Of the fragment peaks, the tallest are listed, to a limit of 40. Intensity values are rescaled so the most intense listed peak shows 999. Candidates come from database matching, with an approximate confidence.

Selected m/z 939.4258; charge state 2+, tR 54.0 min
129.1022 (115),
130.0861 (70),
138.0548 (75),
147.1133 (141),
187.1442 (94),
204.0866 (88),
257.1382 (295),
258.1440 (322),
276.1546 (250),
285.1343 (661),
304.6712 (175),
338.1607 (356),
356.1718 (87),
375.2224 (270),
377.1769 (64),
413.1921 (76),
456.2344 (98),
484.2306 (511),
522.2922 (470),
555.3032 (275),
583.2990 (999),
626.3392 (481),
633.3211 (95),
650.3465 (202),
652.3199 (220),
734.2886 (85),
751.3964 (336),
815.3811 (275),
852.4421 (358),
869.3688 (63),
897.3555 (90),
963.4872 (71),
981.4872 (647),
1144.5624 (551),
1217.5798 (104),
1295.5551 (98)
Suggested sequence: HFAGAVC(triox)YETTQFVEK, 90%
Calculated mass: 1876.8302 Da; Cleavages seen: 14 of 15; Source protein: Unconventional myosin-VI (MYO6, Q9UM54); Protein positions: 581-596; Species: Homo sapiens; Precursor neutral mass: 1876.837 Da; Order not shown by the fragments: H1-F2
Interpreted peaks: 147.11 is y1, 276.15 is y2, 375.22 is y3, 522.29 is y4, 650.35 is y5, 751.40 is y6, 852.44 is y7, 981.49 is y8, 1144.56 is y9, 1295.56 is y10, 285.13 is b2, 356.17 is b3, 413.19 is b4, 484.23 is b5, 583.30 is b6, 734.29 is b7, 897.36 is b8, 129.10 is y1-H2O, 130.09 is y1-NH3, 258.14 is y2-H2O, 633.32 is y5-NH3, 963.49 is y8-H2O, 338.16 is b3-H2O, 257.14 is a2, 456.23 is a5, 555.30 is a6

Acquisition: Origin (species): Homo sapiens. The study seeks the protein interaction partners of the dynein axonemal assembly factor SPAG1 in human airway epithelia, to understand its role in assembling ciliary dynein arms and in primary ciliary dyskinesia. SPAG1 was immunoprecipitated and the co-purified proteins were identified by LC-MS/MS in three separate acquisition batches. Protease: trypsin. Spectra were acquired by HCD fragmentation; the instrument was Q Exactive HF.